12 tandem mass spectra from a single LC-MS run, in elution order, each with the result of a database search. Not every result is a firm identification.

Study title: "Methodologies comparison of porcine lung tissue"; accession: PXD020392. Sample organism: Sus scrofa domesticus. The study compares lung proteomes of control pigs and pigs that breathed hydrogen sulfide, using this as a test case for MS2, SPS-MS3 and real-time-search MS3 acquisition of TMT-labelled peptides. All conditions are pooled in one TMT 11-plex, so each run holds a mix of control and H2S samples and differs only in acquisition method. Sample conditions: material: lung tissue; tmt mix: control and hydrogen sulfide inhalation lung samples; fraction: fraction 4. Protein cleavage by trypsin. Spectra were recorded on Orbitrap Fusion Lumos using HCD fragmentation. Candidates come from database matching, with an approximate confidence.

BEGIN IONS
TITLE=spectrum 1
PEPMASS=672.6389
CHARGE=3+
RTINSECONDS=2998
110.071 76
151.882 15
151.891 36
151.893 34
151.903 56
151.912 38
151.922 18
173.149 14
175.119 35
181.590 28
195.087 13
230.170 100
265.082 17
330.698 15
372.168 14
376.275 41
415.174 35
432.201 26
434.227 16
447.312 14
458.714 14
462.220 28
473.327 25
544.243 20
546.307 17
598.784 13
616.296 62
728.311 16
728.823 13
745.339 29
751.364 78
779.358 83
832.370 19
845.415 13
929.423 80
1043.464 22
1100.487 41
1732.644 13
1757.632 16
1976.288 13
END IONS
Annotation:
m/z 175.12: y1
m/z 432.20: y3
m/z 745.34: y6
m/z 832.37: y7
m/z 929.42: y8
m/z 544.24: b8(2+)
m/z 728.82: b12(2+)
m/z 415.17: y3-17
m/z 728.31: y6-17
m/z 110.07: H immonium
m/z 230.17: tag ion
ID: (tmt)-C(cam)APGYHGN(deam)PSQGQPC(cam)R, 75%; alternatively (tmt)-C(cam)APGYHGNPSQGQPC(cam)R with an M+1 precursor, 15%

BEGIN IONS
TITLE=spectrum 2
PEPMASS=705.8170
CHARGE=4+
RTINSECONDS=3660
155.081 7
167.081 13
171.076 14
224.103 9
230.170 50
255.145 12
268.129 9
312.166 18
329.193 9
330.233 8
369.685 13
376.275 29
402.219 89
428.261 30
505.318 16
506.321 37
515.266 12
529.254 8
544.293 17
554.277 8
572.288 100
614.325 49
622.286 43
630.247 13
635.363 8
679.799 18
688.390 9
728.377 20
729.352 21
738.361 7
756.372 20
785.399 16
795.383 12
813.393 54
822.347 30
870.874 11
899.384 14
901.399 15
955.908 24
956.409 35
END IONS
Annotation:
m/z 329.19: y3
m/z 428.26: y4
m/z 614.33: y6
m/z 729.35: y7
m/z 901.40: y9
m/z 529.25: y10(2+)
m/z 622.29: y12(2+)
m/z 679.80: y13(2+)
m/z 822.35: y16(2+)
m/z 870.87: y17(2+)
m/z 899.38: y18(2+)
m/z 955.91: y19(2+)
m/z 402.22: b2
m/z 515.27: b3
m/z 572.29: b4
m/z 756.37: b6
m/z 813.39: b7
m/z 255.15: y2-17
m/z 312.17: y3-17
m/z 554.28: b4-18
m/z 738.36: b6-18
m/z 795.38: b7-18
m/z 544.29: a4
m/z 728.38: a6
m/z 785.40: a7
m/z 155.08: GP internal
m/z 171.08: P(ox)G internal
m/z 268.13: P(ox)GP internal
m/z 230.17: tag ion
m/z 956.41: y19(2+) 13C
ID: (tmt)-GDP(ox)GPSGPP(ox)GPP(ox)GDDGERGDDGEVGPR, 75%

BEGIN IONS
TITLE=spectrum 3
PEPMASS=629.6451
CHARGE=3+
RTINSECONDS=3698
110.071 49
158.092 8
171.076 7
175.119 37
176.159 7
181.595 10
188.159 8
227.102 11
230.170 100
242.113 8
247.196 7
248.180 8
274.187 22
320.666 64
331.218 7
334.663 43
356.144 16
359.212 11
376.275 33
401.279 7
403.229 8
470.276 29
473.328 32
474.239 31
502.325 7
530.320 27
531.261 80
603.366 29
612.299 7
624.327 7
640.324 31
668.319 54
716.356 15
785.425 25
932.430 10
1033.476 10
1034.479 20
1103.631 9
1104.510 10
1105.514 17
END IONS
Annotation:
m/z 175.12: y1
m/z 274.19: y2
m/z 403.23: y3
m/z 716.36: y6
m/z 932.43: y8
m/z 1033.48: y9
m/z 1104.51: y10
m/z 359.21: b1
m/z 474.24: b2
m/z 531.26: b3
m/z 668.32: b4
m/z 334.66: b4(2+)
m/z 158.09: y1-17
m/z 612.30: y5-17
m/z 331.22: a1
m/z 640.32: a4
m/z 227.10: PE internal
m/z 356.14: PEE internal
m/z 110.07: H immonium
m/z 230.17: tag ion
m/z 1034.48: y9 13C
m/z 1105.51: y10 13C
ID: (tmt)-EN(deam)GHIATSESPEEVR with an M+2 precursor, 90%
Bonds covered: 11 of 14
Source protein: Reticulon (RTN1, A0A4X1WD33)
Protein's organism: Sus scrofa

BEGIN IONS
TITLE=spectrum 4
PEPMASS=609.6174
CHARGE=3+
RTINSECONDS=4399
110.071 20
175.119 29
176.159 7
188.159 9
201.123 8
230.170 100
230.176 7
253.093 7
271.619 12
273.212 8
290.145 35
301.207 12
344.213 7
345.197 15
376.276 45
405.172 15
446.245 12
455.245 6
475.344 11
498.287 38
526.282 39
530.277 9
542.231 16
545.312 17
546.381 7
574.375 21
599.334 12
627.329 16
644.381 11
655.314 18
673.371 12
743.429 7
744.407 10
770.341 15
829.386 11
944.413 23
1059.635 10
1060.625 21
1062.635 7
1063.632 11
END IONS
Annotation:
m/z 175.12: y1
m/z 290.15: y2
m/z 405.17: y3
m/z 542.23: y4
m/z 271.62: y4(2+)
m/z 655.31: y5
m/z 770.34: y6
m/z 301.21: b1
m/z 455.25: b3
m/z 526.28: b4
m/z 627.33: b5
m/z 829.39: b7
m/z 944.41: b8
m/z 273.21: a1
m/z 498.29: a4
m/z 599.33: a5
m/z 110.07: H immonium
m/z 230.17: tag ion
ID: (tmt)-AD(-h2o)GATSDDLDLHDDR, 85%
Bonds covered: 12 of 14

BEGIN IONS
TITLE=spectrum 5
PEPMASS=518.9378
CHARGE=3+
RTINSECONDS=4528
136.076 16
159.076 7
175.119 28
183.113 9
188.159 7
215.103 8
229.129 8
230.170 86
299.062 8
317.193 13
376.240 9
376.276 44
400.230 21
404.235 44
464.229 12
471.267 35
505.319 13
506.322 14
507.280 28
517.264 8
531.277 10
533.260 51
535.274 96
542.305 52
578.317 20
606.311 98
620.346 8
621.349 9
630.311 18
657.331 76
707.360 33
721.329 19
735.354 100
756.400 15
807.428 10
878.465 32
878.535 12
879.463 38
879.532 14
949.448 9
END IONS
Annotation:
m/z 376.28: y1
m/z 533.26: b3
m/z 630.31: b4
m/z 136.08: Y immonium
m/z 230.17: tag ion
ID: (tmt)-MGDPYGSGGQK(tmt), 65%

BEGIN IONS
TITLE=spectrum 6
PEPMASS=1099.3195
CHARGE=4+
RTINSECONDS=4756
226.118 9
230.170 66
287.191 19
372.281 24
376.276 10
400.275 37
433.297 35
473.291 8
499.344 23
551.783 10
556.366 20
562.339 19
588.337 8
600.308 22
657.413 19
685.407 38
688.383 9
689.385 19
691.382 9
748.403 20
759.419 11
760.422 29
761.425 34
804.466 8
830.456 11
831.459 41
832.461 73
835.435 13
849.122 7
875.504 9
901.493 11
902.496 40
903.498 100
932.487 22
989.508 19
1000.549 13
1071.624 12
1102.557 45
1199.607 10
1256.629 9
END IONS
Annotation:
m/z 376.28: y1
m/z 433.30: y2
m/z 562.34: y3
m/z 691.38: y4
m/z 748.40: y5
m/z 835.44: y6
m/z 932.49: y7
m/z 989.51: y8
m/z 1102.56: y9
m/z 551.78: y9(2+)
m/z 1199.61: y10
m/z 600.31: y10(2+)
m/z 1256.63: y11
m/z 287.19: b1
m/z 400.28: b2
m/z 499.34: b3
m/z 556.37: b4
m/z 685.41: b5
m/z 372.28: a2
m/z 657.41: a5
m/z 230.17: tag ion
ID: (tmt)-GLVGEP(ox)GP(ox)AGSK(tmt)GESGNK(tmt)GEP(ox)GAAGP(ox)QGPP(ox)GPSGEEGK(tmt), 30%

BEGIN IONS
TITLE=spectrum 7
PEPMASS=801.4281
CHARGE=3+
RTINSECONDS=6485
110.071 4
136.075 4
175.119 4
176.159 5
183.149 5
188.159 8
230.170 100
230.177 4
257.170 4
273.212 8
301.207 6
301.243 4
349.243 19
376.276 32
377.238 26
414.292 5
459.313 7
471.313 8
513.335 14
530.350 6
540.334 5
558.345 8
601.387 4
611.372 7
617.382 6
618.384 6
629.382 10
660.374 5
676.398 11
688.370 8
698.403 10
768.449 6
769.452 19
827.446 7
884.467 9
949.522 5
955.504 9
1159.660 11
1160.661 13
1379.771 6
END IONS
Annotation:
m/z 376.28: y1
m/z 513.34: y2
m/z 257.17: y2(2+)
m/z 676.40: y3
m/z 301.21: b1
m/z 414.29: b2
m/z 471.31: b3
m/z 558.35: b4
m/z 629.38: b5
m/z 698.40: b6
m/z 827.45: b7
m/z 884.47: b8
m/z 955.50: b9
m/z 540.33: b4-18
m/z 611.37: b5-18
m/z 273.21: a1
m/z 530.35: a4
m/z 601.39: a5
m/z 110.07: H immonium
m/z 136.08: Y immonium
m/z 230.17: tag ion
ID: (tmt)-AIGSAS(-h2o)EGAQSSLQEVYHK(tmt), 80%; alternatively (tmt)-AIGSASE(-h2o)GAQSSLQEVYHK(tmt), 10%
Source protein: Proteasome subunit alpha type (PSMA5, A0A8D0NTD4)
Protein's organism: Sus scrofa

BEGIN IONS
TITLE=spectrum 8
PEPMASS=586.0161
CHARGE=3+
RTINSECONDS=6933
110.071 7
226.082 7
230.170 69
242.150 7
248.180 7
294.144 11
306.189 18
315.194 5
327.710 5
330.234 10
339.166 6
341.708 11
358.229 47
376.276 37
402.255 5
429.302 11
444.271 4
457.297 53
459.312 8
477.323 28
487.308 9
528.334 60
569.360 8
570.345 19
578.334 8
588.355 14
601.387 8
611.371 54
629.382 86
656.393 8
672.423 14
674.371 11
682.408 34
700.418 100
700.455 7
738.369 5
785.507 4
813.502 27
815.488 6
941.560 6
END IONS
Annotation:
m/z 376.28: y1
m/z 477.32: y2
m/z 588.36: y3
m/z 815.49: y5
m/z 358.23: b1
m/z 457.30: b2
m/z 528.33: b3
m/z 629.38: b4
m/z 700.42: b5
m/z 813.50: b6
m/z 941.56: b7
m/z 459.31: y2-18
m/z 570.35: y3-18
m/z 611.37: b4-18
m/z 682.41: b5-18
m/z 330.23: a1
m/z 429.30: a2
m/z 601.39: a4
m/z 672.42: a5
m/z 785.51: a6
m/z 242.15: LQ internal
m/z 339.17: NLQ(-nh3) internal
m/z 230.17: tag ion
ID: (tmt)-QVATALQNLQ(-nh3)TK(tmt), 70%; alternatively (tmt)-QVATALQN(-nh3)LQTK(tmt), 5%

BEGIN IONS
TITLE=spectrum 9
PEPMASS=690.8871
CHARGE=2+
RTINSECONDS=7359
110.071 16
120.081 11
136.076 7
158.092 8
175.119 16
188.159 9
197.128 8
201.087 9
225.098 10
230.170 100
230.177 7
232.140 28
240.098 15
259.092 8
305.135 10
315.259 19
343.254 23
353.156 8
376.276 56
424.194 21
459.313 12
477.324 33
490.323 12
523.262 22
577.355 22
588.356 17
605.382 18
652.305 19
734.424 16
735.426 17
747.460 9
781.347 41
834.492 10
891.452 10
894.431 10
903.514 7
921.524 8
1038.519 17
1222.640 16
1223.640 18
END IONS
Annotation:
m/z 175.12: y1
m/z 232.14: y2
m/z 891.45: y9
m/z 1038.52: y10
m/z 343.25: b1
m/z 490.32: b2
m/z 577.36: b3
m/z 747.46: b5
m/z 834.49: b6
m/z 921.52: b7
m/z 158.09: y1-17
m/z 903.51: b7-18
m/z 315.26: a1
m/z 120.08: F immonium
m/z 230.17: tag ion
ID: (tmt)-LFSIGSSVEGR, 99%
Bonds covered: 8 of 10
Source protein: Carboxypeptidase D (CPD, A0A8D0Y687)
Protein's organism: Sus scrofa

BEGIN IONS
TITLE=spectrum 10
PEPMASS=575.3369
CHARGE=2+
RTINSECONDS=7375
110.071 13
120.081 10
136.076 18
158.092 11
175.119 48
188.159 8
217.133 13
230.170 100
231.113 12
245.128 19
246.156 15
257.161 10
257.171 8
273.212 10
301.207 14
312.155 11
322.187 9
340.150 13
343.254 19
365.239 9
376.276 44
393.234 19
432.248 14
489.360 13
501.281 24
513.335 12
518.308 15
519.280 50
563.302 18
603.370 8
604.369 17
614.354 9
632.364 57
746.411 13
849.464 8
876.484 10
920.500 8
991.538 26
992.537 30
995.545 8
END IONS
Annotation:
m/z 175.12: y1
m/z 518.31: y4
m/z 849.46: y7
m/z 301.21: b1
m/z 432.25: b2
m/z 519.28: b3
m/z 632.36: b4
m/z 876.48: b6
m/z 158.09: y1-17
m/z 257.16: y2-17
m/z 501.28: y4-17
m/z 614.35: b4-18
m/z 273.21: a1
m/z 604.37: a4
m/z 120.08: F immonium
m/z 230.17: tag ion
ID: (tmt)-AMSIPFVR, 99%
Bonds covered: 6 of 7

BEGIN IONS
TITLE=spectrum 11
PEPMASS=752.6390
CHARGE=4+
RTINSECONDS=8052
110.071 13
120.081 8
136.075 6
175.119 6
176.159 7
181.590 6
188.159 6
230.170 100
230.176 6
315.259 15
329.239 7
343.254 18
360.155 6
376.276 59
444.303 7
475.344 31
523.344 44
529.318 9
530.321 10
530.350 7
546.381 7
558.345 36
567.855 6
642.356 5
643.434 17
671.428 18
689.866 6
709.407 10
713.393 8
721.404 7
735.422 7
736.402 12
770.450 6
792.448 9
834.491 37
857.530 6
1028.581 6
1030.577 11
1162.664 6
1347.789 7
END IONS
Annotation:
m/z 175.12: y1
m/z 343.25: b1
m/z 1028.58: b7
m/z 315.26: a1
m/z 444.30: a2
m/z 110.07: H immonium
m/z 120.08: F immonium
m/z 230.17: tag ion
ID: (tmt)-LELSNLEIPHQGVQMEGDGFSHAIR with an M+1 precursor, 40%; alternatively (tmt)-ASVTGYFSANDHNVVNM(ox)PPVADVK(tmt) with an M+1 precursor, 5%

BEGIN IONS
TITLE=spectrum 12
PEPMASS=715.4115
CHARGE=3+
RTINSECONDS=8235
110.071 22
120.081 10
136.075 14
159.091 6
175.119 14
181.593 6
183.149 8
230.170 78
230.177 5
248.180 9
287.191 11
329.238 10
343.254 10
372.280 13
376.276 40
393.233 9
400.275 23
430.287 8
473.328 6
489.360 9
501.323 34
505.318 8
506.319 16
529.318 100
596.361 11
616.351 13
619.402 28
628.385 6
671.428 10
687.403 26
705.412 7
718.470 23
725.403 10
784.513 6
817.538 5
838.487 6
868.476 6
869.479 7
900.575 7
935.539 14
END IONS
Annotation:
m/z 376.28: y1
m/z 596.36: y3
m/z 725.40: y4
m/z 838.49: y5
m/z 935.54: y6
m/z 393.23: b1
m/z 506.32: b2
m/z 619.40: b3
m/z 718.47: b4
m/z 817.54: b5
m/z 900.58: b6
m/z 110.07: H immonium
m/z 136.08: Y immonium
m/z 230.17: tag ion
ID: (tmt)-YLIVVT(-h2o)DGHPLEGYK(tmt), 60%; alternatively (tmt)-YLIVVTD(-h2o)GHPLEGYK(tmt), 25%